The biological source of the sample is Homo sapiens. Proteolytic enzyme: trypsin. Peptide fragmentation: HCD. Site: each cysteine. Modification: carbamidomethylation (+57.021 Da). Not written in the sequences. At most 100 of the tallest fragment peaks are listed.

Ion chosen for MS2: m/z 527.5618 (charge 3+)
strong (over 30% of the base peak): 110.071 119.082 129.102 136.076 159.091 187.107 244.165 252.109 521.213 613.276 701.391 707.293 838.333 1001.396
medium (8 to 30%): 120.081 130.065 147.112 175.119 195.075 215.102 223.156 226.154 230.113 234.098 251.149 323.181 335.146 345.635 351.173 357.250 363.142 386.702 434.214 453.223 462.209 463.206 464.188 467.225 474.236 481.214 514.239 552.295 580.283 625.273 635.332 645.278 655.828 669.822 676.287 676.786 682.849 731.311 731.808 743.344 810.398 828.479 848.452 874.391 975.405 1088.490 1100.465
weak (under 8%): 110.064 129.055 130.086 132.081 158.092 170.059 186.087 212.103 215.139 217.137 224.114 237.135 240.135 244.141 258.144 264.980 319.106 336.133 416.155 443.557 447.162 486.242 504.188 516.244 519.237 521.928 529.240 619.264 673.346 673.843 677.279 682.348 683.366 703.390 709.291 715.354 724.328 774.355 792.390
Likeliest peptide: TQGGHVYMWGQ(+0.98)CR (0.99)
Formula: C67H97N21O20S2
Precursor mass error: -1.5 ppm
Explained intensity: 51%
Backbone bonds with an ion: 10 of 12
Order not shown by the fragments: T1-Q2
Fragment assignments: 175.119 [y1 +R] | 335.146 [y2 +C] | 464.188 [y3 +Q(+0.98)] | 521.213 [y4 +G] | 707.293 [y5 +W] | 838.333 [y6 +M] | 1001.396 [y7 +Y] | 1100.465 [y8 +V] | 619.264 [y9^2 +H] | 676.287 [y11^2 +GG] | 230.113 [b2 +TQ] | 481.214 [b5 +GGH] | 580.283 [b6 +V] | 743.344 [b7 +Y] | 874.391 [b8 +M] | 158.092 [y1-17] | 447.162 [y3-17] | 504.188 [y4-17] | 345.635 [y5-17^2] | 731.808 [y12-17^2] | 212.103 [b2-18] | 463.206 [b5-18] | 453.223 [a5] | 715.354 [a7] | 186.087 [int QG] | 237.135 [int HV] | 252.109 [int GGH] | 110.071 [imm. H] | 136.076 [imm. Y] | 159.091 [imm. W] | 676.786 [y11^2+i]